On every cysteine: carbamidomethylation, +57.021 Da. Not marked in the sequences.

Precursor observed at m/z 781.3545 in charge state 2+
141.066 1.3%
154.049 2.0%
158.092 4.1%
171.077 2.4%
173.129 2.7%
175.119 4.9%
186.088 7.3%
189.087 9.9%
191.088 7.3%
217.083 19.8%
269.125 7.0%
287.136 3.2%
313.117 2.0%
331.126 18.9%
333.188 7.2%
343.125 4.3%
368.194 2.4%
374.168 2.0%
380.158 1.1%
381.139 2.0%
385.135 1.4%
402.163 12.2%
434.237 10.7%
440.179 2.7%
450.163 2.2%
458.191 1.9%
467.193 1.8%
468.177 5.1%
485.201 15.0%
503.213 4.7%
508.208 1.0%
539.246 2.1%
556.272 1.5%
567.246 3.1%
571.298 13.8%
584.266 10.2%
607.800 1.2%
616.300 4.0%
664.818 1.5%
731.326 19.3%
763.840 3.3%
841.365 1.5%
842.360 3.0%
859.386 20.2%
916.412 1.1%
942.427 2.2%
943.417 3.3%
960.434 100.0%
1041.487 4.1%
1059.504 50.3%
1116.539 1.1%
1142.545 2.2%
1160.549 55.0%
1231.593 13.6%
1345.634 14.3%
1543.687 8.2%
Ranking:
1. SENATVTQCHTGTR: 99%
Modified residues: only the fixed ones
Molecular formula: C60H100N22O25S
Monoisotopic mass: 1560.6951 Da
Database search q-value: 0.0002
Protein: Bifunctional protein FolD (folD, A0ABY3YZT5)
Taxon: Streptomyces rimosus
Precursor neutral mass: 1560.694 Da
Order taken from the database: S1-E2, G12-T13
Fragment assignments: 175.119: y1, 333.188: y3, 434.237: y4, 571.298: y5, 731.326: y6, 859.386: y7, 960.434: y8, 1059.504: y9, 1160.549: y10, 1231.593: y11, 616.300: y11 2+, 1345.634: y12, 217.083: b2, 331.126: b3, 402.163: b4, 503.213: b5, 158.092: y1-NH3, 842.360: y7-NH3, 942.427: y8-H2O, 943.417: y8-NH3, 1041.487: y9-H2O, 1142.545: y10-H2O, 313.117: b3-H2O, 385.135: b4-NH3, 485.201: b5-H2O, 584.266: b6-H2O, 189.087: a2, 374.168: a4, 186.088: internal NA, 269.125: internal NAT-H2O, 287.136: internal NAT

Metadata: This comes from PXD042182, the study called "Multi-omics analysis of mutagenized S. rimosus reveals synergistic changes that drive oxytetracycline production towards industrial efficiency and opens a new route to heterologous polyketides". organism=Streptomyces rimosus subsp. rimosus. The sample: material: cells. Protein digestion was performed with trypsin. Acquisition was done on Q Exactive HF. Peaks come from MaxQuant's processed lists, in which most multiply charged fragments are given as 1+.